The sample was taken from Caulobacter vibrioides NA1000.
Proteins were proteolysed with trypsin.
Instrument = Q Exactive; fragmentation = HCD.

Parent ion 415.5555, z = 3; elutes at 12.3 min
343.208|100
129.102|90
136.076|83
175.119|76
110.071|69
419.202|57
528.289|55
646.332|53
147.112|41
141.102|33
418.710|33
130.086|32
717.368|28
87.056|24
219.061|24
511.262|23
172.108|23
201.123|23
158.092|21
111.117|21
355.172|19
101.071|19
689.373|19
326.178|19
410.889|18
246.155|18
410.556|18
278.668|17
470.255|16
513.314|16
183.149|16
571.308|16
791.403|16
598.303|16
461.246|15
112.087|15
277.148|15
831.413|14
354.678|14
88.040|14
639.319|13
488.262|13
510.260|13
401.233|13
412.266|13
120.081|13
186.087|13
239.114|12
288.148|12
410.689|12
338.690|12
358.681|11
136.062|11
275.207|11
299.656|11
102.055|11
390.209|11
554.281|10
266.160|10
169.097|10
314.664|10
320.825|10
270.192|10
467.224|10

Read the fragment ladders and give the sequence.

A precursor at m/z 415.5555 with charge 3+ means a neutral mass of 1243.645 Da.

From a start of water plus a proton (19.018), the y ions read from the C-terminal end:
y1 175.119: +156.101 = R
y2 246.155: +71.036 = A
y3 343.208: +97.053 = P
y5 528.289: +185.081 = possibly A + N, or G + Q
Interval from the last y ion to the full peptide (MH+): 716.36 = a stretch of undetermined residues

Start at 1.007 (a proton) and follow the b series from the N-terminus:
b2 288.148: +287.141 = possibly M + R, or T + W
b3 401.233: +113.085 = L/I
b4 488.262: +87.029 = S
b6 646.332: +158.070 = possibly A + S, or G + T
b7 717.368: +71.036 = A
b8 831.413: +114.045 = N

Between the cleavages of b 831.413 and y 343.208, by the precursor mass: 71.04 = A

Putting the steps together: [287.141]LS[158.070]ANAPAR. This is not a full sequence. Each L may be isoleucine.

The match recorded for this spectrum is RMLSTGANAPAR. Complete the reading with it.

287.141: RM, 287.142 by calculation
158.070: TG, 158.069 by calculation
Peptide mass: 1243.646 Da (calculated).

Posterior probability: 0.99
Assigned peaks: {"87.06": "imm(N)", "112.09": "imm(R-NH3)", "158.09": "y1-NH3", "172.11": "y3++", "175.12": "y1", "246.16": "y2", "288.15": "b2", "314.66": "b6-H2O++", "326.18": "y3-NH3", "343.21": "y3", "401.23": "b3", "470.26": "b4-H2O", "488.26": "b4", "511.26": "y5-NH3", "528.29": "y5", "639.32": "y7-NH3", "646.33": "b6", "689.37": "a7", "717.37": "b7", "831.41": "b8"}
Probably co-isolated: KVDIDYTHKK, 3+, precursor 416.23. Ions: y1 147.11, y2 275.21, y3 412.27, y4 513.31, b5 571.31, y6 791.40